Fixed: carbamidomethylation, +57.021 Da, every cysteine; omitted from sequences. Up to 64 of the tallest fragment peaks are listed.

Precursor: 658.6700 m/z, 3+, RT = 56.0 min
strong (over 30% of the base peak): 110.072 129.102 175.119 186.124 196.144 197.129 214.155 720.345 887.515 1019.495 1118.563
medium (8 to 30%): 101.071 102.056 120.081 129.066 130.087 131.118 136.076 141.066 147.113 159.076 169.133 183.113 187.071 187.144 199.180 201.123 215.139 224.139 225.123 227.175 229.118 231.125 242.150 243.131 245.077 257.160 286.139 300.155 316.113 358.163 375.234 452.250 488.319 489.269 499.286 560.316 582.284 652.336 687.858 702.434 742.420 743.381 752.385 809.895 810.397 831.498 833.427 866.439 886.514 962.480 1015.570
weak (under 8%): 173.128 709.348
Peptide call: QILDEAGKVGELCAGKER as its M+1 isotope (confidence 0.90)
Modified residues: only the fixed ones
Matched intensity: 42%
From protein: Vinculin (VCL, P18206)
Residues: 301-318
Peak labels: y_1 (175.119); y_5 (560.316); y_6 (720.345); y_7 (833.427); y_8 (962.480); y_9 (1019.495); y_10 (1118.563); y_12^2 (652.336); y_13^2 (687.858); y_14^2 (752.385); y_15^2 (809.895); y_16^2 (866.439); b_2 (242.150); y_14-H2O^2 (743.381); b_2-H2O (224.139); b_2-NH3 (225.123); b_4-H2O (452.250); b_5-NH3 (582.284); b_7-H2O (709.348); a_1 (101.071); a_2 (214.155); int AGK (257.160); int VGE (286.139); int GEL (300.155); int DEA (316.113); int LDE (358.163); immonium E (102.056); y_15^2+i (810.397)

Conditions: Sampled organism(s): Homo sapiens. Cleaved with trypsin. Method used for fragmentation: HCD.